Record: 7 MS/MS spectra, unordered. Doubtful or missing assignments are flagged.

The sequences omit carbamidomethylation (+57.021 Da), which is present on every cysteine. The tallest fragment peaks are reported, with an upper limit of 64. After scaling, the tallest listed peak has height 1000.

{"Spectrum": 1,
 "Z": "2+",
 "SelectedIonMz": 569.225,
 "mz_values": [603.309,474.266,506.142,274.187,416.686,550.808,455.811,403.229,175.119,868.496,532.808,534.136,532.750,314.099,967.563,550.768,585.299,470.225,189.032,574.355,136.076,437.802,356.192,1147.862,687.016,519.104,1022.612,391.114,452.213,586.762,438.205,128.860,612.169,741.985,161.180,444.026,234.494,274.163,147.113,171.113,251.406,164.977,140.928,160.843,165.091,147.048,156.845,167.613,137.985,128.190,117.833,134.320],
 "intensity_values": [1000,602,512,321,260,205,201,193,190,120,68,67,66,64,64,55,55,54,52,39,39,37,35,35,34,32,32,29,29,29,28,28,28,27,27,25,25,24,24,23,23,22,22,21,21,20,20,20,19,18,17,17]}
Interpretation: unassigned
Observed mass: 1136.435 Da

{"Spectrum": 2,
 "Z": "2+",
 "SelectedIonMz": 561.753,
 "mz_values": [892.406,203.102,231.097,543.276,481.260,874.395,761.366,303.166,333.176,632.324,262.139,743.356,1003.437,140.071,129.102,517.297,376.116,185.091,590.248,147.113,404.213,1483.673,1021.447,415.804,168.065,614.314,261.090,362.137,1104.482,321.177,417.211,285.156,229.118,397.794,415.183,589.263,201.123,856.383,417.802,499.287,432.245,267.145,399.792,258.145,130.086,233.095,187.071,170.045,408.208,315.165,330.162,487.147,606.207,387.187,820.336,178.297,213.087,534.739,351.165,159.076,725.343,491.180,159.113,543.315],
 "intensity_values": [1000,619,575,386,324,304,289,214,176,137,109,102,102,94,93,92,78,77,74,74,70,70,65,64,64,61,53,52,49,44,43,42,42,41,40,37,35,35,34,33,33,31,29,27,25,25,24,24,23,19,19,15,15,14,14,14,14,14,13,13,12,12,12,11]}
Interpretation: no confident match
Observed mass: 1121.491 Da

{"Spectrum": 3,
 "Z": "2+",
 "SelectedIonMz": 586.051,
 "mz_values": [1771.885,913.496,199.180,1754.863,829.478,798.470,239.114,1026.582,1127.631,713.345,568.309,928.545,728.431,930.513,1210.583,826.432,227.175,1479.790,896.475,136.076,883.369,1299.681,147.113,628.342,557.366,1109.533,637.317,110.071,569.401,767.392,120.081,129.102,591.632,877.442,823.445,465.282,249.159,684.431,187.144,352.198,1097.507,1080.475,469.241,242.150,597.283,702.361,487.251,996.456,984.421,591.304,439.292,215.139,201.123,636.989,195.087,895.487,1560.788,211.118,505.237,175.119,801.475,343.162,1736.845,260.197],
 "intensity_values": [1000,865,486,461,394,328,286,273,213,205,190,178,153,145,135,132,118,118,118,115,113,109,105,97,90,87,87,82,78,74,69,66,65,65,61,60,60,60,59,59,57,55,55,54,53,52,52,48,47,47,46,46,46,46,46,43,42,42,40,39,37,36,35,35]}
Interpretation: unassigned
Observed mass: 1170.087 Da

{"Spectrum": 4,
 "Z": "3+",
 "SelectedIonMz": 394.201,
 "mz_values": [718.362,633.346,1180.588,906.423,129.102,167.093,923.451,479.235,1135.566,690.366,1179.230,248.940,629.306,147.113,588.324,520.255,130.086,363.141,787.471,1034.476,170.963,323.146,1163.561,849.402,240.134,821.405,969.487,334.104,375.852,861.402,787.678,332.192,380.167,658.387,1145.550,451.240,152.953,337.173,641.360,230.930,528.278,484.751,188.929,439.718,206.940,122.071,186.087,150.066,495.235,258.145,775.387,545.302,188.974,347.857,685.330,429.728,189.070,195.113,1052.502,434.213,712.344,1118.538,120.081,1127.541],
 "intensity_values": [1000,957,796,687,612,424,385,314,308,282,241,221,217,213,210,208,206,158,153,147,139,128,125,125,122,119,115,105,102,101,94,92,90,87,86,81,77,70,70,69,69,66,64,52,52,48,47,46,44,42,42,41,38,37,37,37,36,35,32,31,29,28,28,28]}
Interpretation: no peptide assigned
Observed mass: 1179.581 Da

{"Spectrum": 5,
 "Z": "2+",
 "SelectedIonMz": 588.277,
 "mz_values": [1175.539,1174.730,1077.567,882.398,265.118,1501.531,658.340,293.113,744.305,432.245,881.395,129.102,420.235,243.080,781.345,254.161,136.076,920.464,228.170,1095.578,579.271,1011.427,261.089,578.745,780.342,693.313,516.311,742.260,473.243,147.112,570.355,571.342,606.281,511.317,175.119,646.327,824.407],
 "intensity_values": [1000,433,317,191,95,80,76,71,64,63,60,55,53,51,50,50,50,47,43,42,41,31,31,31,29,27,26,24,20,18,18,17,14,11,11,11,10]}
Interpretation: RPPS(ph)PEPSTK
Reliability: high
Observed mass: 1174.539 Da
Peaks accounted for:
- 147.112: y(1) +K
- 432.245: y(4) +PST
- 658.340: y(6) +PE
- 254.161: b(2) +RP
- 744.305: b(6)
- 129.102: y(1)-H2O
- 824.407: y(8)-H3PO4
- 420.235: b(4)-H3PO4
- 646.327: b(6)-H3PO4
- 1011.427: b(9)-H2O
- 579.271: parent-H2O++
- 1175.539: parent

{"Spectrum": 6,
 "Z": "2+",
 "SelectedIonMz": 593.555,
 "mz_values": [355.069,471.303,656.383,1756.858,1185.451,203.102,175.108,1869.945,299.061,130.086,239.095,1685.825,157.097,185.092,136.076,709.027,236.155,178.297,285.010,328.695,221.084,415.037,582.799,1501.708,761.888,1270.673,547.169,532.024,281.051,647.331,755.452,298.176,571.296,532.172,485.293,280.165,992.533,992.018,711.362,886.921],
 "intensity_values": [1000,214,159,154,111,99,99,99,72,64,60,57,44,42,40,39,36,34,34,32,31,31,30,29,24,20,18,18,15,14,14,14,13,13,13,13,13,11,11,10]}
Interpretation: none found
Observed mass: 1185.095 Da

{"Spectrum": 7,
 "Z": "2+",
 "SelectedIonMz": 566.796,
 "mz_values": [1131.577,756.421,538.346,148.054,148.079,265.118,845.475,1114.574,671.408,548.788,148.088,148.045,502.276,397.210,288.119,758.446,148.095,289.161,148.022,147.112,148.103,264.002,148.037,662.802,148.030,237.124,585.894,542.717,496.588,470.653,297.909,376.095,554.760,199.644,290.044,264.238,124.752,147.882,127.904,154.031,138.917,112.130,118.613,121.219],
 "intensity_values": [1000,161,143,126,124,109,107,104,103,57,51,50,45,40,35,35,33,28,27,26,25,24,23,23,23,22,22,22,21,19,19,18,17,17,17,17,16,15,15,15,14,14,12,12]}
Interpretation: (ac)-SGTSSPEAVKK
Reliability: moderate
Observed mass: 1131.577 Da
Peaks accounted for:
- 147.112: y(1) +K
- 671.408: y(6)
- 758.446: y(7) +S
- 845.475: y(8) +S
- 502.276: y(10)++ +GT
- 288.119: b(3) +(ac)-SGT

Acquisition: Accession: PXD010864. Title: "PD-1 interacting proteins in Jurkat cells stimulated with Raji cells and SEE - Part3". Taxonomy: Homo sapiens. Affinity purification-mass spectrometry of Twin-Strep-tagged PD-1 expressed in Jurkat T cells to define the PD-1 interactome after contact with Raji B cells, with or without PD-L1 and the superantigen SEE. Cells were lysed before or 2 and 5 min after contact, with untagged PD-1 Jurkat cells as specificity controls, in three biological replicates. The runs here are peak lists from data-dependent runs used for spectral library building. Enzyme used for proteolysis: trypsin. For these measurements the instrument was Orbitrap Fusion Lumos. These are deconvoluted peaks, so an ion of higher charge, the precursor included, can appear at its 1+ m/z.